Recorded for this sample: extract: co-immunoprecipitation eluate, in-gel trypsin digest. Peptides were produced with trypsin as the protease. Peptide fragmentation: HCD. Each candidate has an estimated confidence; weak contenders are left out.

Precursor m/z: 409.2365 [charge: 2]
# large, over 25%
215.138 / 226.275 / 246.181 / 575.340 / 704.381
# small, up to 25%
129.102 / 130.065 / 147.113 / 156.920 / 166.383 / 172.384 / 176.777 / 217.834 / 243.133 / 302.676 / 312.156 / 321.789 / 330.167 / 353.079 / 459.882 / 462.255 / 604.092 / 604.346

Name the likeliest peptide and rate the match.
LELSEVK (confident, 98%)

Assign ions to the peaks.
{"y1-H2O": 129.102, "y1": 147.113, "a2": 215.138, "b2": 243.133, "y2": 246.181, "int ELS-H2O": 312.156, "int ELS": 330.167, "y4": 462.255, "y5": 575.340, "y6": 704.381}

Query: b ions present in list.
b2.

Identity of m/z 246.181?
For m/z 246.181, the assignment is y2: the last 2 residues (VK), charge 1+.

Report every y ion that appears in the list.
y1, y2, y4, y5 and y6.

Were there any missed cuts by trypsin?
No, none.